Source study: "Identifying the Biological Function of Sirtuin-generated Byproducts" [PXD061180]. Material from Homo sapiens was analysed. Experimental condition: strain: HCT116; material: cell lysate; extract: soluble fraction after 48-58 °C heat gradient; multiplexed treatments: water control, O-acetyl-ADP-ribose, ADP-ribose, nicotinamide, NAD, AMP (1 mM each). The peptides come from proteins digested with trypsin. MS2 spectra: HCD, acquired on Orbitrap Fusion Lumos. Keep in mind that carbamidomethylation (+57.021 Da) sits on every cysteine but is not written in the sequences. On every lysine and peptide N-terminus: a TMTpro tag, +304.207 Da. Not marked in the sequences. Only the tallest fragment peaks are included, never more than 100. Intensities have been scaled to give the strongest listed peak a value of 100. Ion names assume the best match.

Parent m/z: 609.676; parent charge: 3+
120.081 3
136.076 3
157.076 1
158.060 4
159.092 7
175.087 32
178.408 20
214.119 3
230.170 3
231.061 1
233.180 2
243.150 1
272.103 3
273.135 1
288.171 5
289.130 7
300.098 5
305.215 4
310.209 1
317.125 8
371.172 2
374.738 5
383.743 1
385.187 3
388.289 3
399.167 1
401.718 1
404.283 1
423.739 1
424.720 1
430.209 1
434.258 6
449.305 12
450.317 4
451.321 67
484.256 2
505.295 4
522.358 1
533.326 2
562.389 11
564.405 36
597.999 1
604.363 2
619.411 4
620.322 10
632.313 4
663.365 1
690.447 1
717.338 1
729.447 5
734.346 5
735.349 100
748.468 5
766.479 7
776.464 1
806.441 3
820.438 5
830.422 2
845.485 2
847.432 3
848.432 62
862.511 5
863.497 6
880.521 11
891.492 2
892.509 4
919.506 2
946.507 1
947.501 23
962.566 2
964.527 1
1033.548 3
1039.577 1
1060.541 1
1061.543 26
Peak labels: b4 at 735.349 | y1 at 451.321 | b5 at 848.432 | y2 at 564.405 | b7 at 1061.543 | b6 at 947.501 | y4 at 880.521 | b3 at 620.322 | internal NW(ox) at 317.125 | imm. W at 159.092 | internal NW(ox)-CO at 289.130 | y3 at 766.479 | b1 at 434.258 | y4-NH3 at 863.497 | a5 at 820.438 | y3-H2O at 748.468 | y4-H2O at 862.511 | b2 at 505.295 | whole tag at 305.215 | a7 at 1033.548 | internal VN at 214.119 | a6 at 919.506 | y5-NH3 at 962.566 | b5-H2O at 830.422 | internal NW(ox)L at 430.209 | b4-H2O at 717.338 | y3²⁺ at 383.743 | internal DD at 231.061
Likeliest peptide: EADDIVNW(ox)LK, 0.90
Modified residues: oxidation on W8
Chemical formula: C70[13C]14H133N15[15N]4O25
Theoretical neutral mass: 1826.0071 Da
Protein: Protein disulfide-isomerase (P4HB, P07237)
Measured neutral mass: 1826.006 Da
Order not fixed by the main ion series: none